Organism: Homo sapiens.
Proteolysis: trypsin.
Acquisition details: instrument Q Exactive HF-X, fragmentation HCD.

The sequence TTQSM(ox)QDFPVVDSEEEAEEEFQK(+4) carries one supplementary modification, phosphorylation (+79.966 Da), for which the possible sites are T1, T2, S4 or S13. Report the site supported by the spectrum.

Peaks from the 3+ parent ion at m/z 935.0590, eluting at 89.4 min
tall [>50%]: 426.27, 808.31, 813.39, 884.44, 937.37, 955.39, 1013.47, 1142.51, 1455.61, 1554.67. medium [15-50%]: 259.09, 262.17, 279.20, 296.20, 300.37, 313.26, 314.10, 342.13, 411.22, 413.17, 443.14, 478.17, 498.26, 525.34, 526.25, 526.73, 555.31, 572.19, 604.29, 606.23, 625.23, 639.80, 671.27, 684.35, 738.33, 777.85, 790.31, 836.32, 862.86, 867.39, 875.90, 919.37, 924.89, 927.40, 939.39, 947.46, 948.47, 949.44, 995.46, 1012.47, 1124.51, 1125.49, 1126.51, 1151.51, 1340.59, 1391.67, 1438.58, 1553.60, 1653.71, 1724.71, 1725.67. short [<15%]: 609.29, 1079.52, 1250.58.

Compatible with b7 at 808.31, b8 at 955.39 and b10 at 1151.51: S13. Not compatible: S4. Checked against b7 at 808.31, b8 at 955.39 and b10 at 1151.51: S13 fits, no fit for T2. The fragment evidence, b7 at 808.31, b8 at 955.39 and b10 at 1151.51, agrees with S13 but not with T1. Assigned site S13: TTQSM(ox)QDFPVVDS(ph)EEEAEEEFQK(+4).

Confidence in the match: 99%
Peak annotations: 259.09 int EE, 262.17 y2-NH3, 279.20 y2, 296.20 int PVV, 411.22 int PVVD, 426.27 y3, 555.31 y4, 684.35 y5, 777.85 y13-H3PO4++, 790.31 b7-H2O, 808.31 b7, 813.39 y6, 875.90 y15-H3PO4++, 884.44 y7, 924.89 y15++, 937.37 b8-H2O, 949.44 y16-H3PO4++, 955.39 b8, 995.46 y8-H2O, 1013.47 y8, 1124.51 y9-H2O, 1125.49 y9-NH3, 1142.51 y9, 1151.51 b10, 1250.58 b11, 1340.59 y11-H3PO4, 1455.61 y12-H3PO4, 1553.60 y12, 1554.67 y13-H3PO4